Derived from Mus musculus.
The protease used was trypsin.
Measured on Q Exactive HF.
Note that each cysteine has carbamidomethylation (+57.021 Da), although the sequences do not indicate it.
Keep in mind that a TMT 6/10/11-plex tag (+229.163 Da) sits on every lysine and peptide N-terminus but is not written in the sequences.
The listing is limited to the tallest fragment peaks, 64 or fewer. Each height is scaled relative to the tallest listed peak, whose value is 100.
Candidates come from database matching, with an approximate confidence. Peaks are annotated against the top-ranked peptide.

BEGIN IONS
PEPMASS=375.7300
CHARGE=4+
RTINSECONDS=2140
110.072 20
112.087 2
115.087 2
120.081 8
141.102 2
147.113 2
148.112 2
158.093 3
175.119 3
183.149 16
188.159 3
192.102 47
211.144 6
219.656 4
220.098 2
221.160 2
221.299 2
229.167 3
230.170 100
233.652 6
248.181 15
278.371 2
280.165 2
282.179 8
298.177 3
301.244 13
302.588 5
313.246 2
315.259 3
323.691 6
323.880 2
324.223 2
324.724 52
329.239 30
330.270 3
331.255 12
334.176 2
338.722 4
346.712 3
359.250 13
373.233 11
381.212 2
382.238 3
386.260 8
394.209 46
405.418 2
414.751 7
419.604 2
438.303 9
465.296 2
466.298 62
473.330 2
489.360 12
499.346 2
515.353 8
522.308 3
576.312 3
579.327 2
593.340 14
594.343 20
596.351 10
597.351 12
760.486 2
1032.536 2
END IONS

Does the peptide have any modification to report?
Yes; oxidation on M7.

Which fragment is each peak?
489.360 (y2) | 329.239 (b1) | 466.298 (b2) | 233.652 (b2++) | 282.179 (b3++) | 338.722 (b4++) | 382.238 (b5++) | 359.250 (y1-NH3) | 373.233 (b5-H2O++) | 301.244 (a1) | 438.303 (a2) | 280.165 (internal PIS-H2O) | 298.177 (internal PIS) | 110.072 (Imm-H) | 230.170 (tag ion)

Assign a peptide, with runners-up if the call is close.
VHPISTM[Oxidation]IK
Confidence: fairly high, 90%
Runners-up: -

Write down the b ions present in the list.
b1, b2, b3, b4 and b5.